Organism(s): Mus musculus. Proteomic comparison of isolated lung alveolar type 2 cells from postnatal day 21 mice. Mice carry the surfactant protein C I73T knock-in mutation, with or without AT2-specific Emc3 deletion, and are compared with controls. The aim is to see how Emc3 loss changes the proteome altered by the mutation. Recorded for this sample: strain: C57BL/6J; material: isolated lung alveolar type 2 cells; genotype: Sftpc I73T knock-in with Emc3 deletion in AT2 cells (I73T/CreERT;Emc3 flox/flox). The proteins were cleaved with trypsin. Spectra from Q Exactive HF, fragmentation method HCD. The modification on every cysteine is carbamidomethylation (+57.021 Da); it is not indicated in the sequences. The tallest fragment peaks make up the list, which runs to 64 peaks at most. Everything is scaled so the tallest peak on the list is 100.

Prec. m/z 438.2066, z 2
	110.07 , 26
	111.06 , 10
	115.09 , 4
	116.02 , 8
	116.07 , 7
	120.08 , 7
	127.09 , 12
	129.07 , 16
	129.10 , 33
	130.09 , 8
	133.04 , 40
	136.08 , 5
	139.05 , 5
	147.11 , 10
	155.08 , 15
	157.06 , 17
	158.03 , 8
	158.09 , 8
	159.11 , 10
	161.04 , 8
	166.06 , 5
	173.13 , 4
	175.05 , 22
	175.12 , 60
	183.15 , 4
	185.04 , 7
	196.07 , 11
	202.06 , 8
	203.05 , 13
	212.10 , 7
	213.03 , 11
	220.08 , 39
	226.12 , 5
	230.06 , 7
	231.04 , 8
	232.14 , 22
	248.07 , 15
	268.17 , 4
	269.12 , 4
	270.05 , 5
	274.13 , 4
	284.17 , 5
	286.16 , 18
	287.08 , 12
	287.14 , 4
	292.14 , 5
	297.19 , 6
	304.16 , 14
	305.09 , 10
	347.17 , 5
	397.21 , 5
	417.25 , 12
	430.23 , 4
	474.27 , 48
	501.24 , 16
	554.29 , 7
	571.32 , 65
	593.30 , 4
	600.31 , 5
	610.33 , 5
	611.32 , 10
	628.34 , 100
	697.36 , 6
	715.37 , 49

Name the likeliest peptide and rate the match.
CSGPGLER [99%]

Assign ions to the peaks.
[(127.09, "internal GP-CO"), (133.04, "a1"), (155.08, "internal GP"), (158.09, "y1-NH3"), (175.12, "y1"), (212.10, "internal GPG"), (220.08, "a2"), (230.06, "b2-H2O"), (248.07, "b2"), (268.17, "internal PGL"), (286.16, "y5++"), (287.08, "b3-H2O"), (287.14, "y2-NH3"), (304.16, "y2"), (305.09, "b3"), (397.21, "internal PGLE"), (417.25, "y3"), (474.27, "y4"), (554.29, "y5-NH3"), (571.32, "y5"), (610.33, "y6-H2O"), (611.32, "y6-NH3"), (628.34, "y6"), (697.36, "y7-H2O"), (715.37, "y7")]

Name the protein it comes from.
Filamin-A (Flna, Q8BTM8), residues 1165 to 1172.